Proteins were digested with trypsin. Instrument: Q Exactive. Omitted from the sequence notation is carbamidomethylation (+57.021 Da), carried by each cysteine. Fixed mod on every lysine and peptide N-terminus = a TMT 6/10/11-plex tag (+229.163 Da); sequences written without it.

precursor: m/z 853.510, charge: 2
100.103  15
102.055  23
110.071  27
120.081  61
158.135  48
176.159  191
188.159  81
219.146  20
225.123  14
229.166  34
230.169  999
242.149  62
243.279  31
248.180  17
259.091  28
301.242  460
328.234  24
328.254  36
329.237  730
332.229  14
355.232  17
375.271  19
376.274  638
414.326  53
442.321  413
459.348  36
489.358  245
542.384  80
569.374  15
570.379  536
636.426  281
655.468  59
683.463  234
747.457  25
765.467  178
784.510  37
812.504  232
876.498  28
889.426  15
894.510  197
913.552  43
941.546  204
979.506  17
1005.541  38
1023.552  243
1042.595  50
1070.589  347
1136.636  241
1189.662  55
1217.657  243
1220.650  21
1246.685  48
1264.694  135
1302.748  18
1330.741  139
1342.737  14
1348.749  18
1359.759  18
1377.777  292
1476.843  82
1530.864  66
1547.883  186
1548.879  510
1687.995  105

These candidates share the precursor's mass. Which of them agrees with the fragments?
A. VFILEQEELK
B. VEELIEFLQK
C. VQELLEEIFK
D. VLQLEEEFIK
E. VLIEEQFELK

Answer: D
Count the b and y ions that match: 7 for A, 4 for B, 10 for C, 18 for D and 10 for E.

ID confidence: very high, 99%
Annotated peaks: y1 at 376.27, y2 at 489.36, y3 at 636.43, y4 at 765.47, y5 at 894.51, y6 at 1023.55, y7 at 1136.64, y8 at 1264.69, y9 at 1377.78, b1 at 329.24, b2 at 442.32, b3 at 570.38, b4 at 683.46, b5 at 812.50, b6 at 941.55, b7 at 1070.59, b8 at 1217.66, b9 at 1330.74, y4-H2O at 747.46, y5-H2O at 876.50, y6-H2O at 1005.54, y8-H2O at 1246.69, y9-H2O at 1359.76, a1 at 301.24, a2 at 414.33, a3 at 542.38, a4 at 655.47, a5 at 784.51, a6 at 913.55, a7 at 1042.60, a8 at 1189.66, a9 at 1302.75, LQ internal at 242.15, EE internal at 259.09, LQL internal at 355.23, imm. E at 102.06, imm. F at 120.08, intact tag at 230.17